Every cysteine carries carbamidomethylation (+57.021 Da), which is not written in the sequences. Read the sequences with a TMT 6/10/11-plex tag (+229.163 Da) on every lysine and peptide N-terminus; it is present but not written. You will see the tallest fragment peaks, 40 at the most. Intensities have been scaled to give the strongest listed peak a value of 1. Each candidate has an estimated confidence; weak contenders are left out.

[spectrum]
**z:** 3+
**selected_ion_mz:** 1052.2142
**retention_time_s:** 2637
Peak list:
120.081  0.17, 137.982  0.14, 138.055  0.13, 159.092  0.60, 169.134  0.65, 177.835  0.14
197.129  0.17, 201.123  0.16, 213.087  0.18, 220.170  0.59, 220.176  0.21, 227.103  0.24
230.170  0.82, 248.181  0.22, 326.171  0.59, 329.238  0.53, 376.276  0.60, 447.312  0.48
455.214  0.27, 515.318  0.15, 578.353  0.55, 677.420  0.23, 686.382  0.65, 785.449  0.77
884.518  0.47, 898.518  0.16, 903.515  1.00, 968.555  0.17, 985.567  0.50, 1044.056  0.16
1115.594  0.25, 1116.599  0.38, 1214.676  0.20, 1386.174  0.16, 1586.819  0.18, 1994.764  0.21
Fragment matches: {"imm(W)": 159.092, "internal-PV-CO": 169.134, "internal-PV": 197.129, "internal-VT": 201.123, "internal-DP": 213.087, "internal-EP": 227.103, "intact tag": 230.170, "internal-PVE": 326.171, "b(1)": 329.238, "y(1)": 376.276, "y(2)": 447.312, "internal-PVEE": 455.214, "b(2)": 515.318, "y(3)": 578.353, "y(4)": 677.420, "b(4)": 686.382, "b(5)": 785.449, "b(6)": 884.518, "y(6)": 903.515, "b(7)": 985.567, "y(8)": 1115.594}
Hits:
- VWGNVVTVEWADPVEEPDPEVMAK (99%)
Molecular formula: C138[13C]8H222N30[15N]2O43S | Calculated monoisotopic mass: 3153.6098 Da | Error: +3.5 ppm | Matched intensity: 75% | Source protein: Heterogeneous nuclear ribonucleoprotein R (HNRNPR, O43390) | Organism: Homo sapiens

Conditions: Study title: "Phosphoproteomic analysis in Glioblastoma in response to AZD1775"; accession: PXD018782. The sample derives from Homo sapiens. Digestion protease: trypsin. The data were collected using HCD fragmentation.